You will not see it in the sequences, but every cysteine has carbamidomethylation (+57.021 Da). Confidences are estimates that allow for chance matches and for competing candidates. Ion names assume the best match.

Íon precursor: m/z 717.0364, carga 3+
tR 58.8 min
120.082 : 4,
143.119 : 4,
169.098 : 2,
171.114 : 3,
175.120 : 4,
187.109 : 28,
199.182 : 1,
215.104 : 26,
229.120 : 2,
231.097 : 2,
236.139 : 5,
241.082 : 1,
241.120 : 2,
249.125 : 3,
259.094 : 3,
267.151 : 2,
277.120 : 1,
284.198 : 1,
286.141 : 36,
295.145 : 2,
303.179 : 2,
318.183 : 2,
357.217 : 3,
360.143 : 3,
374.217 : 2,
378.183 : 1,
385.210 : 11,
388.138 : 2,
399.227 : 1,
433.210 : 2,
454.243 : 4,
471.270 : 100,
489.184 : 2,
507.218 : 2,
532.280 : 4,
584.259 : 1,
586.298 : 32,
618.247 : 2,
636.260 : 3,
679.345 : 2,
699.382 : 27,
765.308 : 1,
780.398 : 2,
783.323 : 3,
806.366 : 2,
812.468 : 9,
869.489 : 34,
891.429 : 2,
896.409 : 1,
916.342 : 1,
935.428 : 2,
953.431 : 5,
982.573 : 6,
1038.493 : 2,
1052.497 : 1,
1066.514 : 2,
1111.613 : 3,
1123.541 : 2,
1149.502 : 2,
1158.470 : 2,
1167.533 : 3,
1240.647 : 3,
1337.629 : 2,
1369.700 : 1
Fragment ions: {"175.120": "y1", "303.179": "y2", "374.217": "y3", "471.270": "y4", "236.139": "y4^2", "586.298": "y5", "699.382": "y6", "812.468": "y7", "869.489": "y8", "982.573": "y9", "1111.613": "y10", "1369.700": "y12", "215.104": "b2", "286.141": "b3", "385.210": "b4", "532.280": "b5", "679.345": "b6", "780.398": "b7", "1038.493": "b9", "1167.533": "b10", "1337.629": "b12", "454.243": "y4-NH3", "891.429": "b8-H2O", "187.109": "a2", "357.217": "a4", "143.119": "internal VA-CO", "169.098": "internal PA", "171.114": "internal VA", "229.120": "internal LD", "231.097": "internal TE", "241.082": "internal EE-H2O", "249.125": "internal FT", "259.094": "internal EE", "267.151": "internal FF-CO", "284.198": "internal LGL", "295.145": "internal FF", "318.183": "internal AVF", "360.143": "internal TEE", "388.138": "internal EEE", "399.227": "internal GLLD", "489.184": "internal TEEE", "120.082": "F immonium"}
Suggested sequence: DVAVFFTEEELGLLDPAQR
Estimated confidence: 0.99
Modified residues: none
Theoretical neutral mass: 2148.0739 Da
Error: +6.3 ppm
Share of listed intensity explained: 90%
Source protein: Zinc finger protein 230 (ZNF230, Q9UIE0)
Organism: Homo sapiens
Neutral mass: 2148.087 Da

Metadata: Taxon: Homo sapiens. The enzyme used for digestion was trypsin. Fragmentation was done with HCD.